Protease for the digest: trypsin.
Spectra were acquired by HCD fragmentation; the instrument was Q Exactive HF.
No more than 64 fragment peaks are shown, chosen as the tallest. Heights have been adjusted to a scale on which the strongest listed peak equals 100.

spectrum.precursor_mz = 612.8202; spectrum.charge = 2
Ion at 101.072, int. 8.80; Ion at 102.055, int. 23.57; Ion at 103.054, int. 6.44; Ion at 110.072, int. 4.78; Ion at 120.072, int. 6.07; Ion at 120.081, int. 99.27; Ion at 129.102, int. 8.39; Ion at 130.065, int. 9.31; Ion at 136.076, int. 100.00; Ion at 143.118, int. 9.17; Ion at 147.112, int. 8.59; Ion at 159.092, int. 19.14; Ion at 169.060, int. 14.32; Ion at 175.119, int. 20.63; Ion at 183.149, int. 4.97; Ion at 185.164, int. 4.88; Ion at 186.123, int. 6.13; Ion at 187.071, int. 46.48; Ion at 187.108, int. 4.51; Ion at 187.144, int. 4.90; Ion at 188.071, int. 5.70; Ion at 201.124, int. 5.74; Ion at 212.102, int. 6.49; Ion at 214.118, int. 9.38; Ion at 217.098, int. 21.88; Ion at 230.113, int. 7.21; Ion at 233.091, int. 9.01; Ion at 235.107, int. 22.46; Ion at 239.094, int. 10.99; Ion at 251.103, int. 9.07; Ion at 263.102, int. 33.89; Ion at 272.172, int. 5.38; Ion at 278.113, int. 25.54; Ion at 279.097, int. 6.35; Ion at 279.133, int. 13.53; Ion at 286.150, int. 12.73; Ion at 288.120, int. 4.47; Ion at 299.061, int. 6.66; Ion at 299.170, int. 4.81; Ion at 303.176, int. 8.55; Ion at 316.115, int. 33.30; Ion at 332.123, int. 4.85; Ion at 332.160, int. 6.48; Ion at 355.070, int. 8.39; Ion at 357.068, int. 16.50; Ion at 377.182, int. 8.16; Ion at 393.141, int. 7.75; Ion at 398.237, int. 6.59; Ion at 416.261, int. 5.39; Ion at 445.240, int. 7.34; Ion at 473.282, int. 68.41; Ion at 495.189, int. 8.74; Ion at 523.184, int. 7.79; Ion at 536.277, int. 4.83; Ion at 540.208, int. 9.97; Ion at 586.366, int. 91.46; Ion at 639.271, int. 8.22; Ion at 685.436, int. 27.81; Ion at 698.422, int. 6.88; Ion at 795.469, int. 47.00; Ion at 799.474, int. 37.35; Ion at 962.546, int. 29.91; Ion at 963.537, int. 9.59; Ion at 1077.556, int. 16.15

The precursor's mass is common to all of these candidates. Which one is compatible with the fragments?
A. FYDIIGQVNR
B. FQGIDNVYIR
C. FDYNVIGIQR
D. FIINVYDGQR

Choice C, FDYNVIGIQR. b and y ions that find a matching peak: 3 for A, 2 for B, 12 for C and 3 for D.

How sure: 99%
Fragment ions:
imm. Q: 101.072
imm. F: 120.081
imm. Y: 136.076
y1: 175.119
internal-NV-CO: 186.123
internal-NV: 214.118
a2: 235.107
internal-DY-CO: 251.103
b2: 263.102
internal-YN: 278.113
internal-DY: 279.097
y2-NH3: 286.150
internal-GIQ: 299.170
y2: 303.176
internal-YNV: 377.182
internal-DYN: 393.141
y3: 416.261
y4: 473.282
b4-NH3: 523.184
b4: 540.208
y5: 586.366
b5: 639.271
y6: 685.436
y7: 799.474
y8: 962.546
y9: 1077.556